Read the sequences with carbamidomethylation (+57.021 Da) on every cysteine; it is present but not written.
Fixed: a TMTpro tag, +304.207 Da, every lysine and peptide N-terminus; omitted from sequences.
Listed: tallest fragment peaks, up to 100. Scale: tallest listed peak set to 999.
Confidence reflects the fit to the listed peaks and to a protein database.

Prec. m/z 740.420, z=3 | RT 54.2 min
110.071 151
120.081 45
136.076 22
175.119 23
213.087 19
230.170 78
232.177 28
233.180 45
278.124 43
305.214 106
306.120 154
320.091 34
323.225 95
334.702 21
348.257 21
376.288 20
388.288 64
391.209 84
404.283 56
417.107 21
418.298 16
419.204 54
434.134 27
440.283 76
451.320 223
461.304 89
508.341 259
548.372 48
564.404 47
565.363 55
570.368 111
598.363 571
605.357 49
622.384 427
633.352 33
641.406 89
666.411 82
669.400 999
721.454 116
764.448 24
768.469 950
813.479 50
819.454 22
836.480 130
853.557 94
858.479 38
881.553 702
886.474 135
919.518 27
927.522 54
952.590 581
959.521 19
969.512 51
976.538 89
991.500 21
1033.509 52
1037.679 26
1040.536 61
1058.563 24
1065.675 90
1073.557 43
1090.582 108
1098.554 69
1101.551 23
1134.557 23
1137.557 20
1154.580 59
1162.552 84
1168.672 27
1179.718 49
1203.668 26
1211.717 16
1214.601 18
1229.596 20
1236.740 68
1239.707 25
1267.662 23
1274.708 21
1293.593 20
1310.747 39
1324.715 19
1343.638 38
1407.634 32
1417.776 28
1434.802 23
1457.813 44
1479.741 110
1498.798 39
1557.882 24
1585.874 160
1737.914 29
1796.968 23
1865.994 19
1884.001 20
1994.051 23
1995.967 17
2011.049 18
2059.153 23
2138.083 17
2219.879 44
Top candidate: VGHAVLAINGM[+15.9949]DVNGK (0.99)
Elemental formula: C84[13C]14H165N23[15N]4O28S | Calculated mass: 2218.2389 Da | Intensity explained: 71% | Cleavages seen: 15 of 15 | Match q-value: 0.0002 | Precursor neutral mass: 2218.238 Da
What each peak is: 110.071 [immonium H]; 305.214 [whole tag]; 320.091 [GM[+15.9949]D internal]; 376.288 [a1]; 404.283 [b1]; 434.134 [NGM[+15.9949]D internal]; 451.320 [y1]; 461.304 [b2]; 508.341 [y2]; 570.368 [a3]; 598.363 [b3]; 605.357 [y3-NH3]; 622.384 [y3]; 641.406 [a4]; 669.400 [b4]; 721.454 [y4]; 768.469 [b5]; 819.454 [y5-NH3]; 836.480 [y5]; 853.557 [a6]; 881.553 [b6]; 919.518 [y6-CH4SO]; 952.590 [b7]; 976.538 [y7-CH4SO]; 1037.679 [a8]; 1040.536 [y7]; 1065.675 [b8]; 1090.582 [y8-CH4SO]; 1137.557 [y8-NH3]; 1154.580 [y8]; 1179.718 [b9]; 1203.668 [y9-CH4SO]; 1236.740 [b10]; 1267.662 [y9]; 1274.708 [y10-CH4SO]; 1434.802 [b12-CH4SO]; 1498.798 [b12]; 1557.882 [y13-CH4SO]

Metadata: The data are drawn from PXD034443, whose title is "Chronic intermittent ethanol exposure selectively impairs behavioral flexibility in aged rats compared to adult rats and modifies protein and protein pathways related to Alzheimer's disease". The sample under study is from Rattus norvegicus. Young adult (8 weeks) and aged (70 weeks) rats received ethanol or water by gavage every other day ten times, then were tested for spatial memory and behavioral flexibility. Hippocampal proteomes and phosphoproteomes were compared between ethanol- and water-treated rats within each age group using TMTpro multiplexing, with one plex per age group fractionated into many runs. Sample conditions: material: hippocampus; time: aged (70 weeks old at start); tmt mix: ethanol gavage and water gavage rats; fraction: 10. The proteins underwent trypsin digestion. Instrument | Q Exactive HF.